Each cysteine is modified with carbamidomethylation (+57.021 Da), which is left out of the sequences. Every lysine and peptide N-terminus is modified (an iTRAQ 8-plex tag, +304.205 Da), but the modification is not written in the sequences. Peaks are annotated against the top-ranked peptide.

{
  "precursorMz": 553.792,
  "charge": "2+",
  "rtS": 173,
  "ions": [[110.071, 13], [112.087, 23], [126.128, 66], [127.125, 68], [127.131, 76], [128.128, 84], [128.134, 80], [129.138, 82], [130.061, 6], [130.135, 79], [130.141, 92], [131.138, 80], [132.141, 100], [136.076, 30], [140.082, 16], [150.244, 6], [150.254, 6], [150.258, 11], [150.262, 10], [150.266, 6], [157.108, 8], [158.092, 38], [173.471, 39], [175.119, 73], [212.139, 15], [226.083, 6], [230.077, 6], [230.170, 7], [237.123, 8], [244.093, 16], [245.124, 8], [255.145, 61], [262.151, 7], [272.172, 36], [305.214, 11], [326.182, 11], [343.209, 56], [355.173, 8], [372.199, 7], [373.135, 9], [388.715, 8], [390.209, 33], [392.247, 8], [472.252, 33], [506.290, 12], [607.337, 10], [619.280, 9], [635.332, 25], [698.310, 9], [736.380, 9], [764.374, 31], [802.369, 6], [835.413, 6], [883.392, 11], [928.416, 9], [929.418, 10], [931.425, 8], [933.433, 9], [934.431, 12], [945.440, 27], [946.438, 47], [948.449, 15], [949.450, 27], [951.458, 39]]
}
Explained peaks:
112.087  imm(R-NH3)
157.108  y1-H2O
158.092  y1-NH3
175.119  y1
255.145  y2-NH3
272.172  y2
305.214  whole tag
326.182  y3-NH3
343.209  y3
373.135  int. NEE
392.247  b1
472.252  y4
506.290  b2
607.337  a3
635.332  b3
698.310  y6-NH3
736.380  a4
764.374  b4
835.413  b5
Likeliest peptide: SNEEAPR (prob. 0.99)
Formula: C38[13C]7H75N14[15N]O17
Calculated monoisotopic mass: 1105.5671 Da
Bonds covered: 6 of 6
Protein match: UPF0642 protein YBL028C (YBL028C, P38202)
Location: 66-72
Observed mass: 1105.569 Da

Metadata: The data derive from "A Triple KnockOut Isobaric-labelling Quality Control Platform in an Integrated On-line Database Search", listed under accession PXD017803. organism=Saccharomyces cerevisiae. The proteins had been digested by trypsin. These are HCD spectra.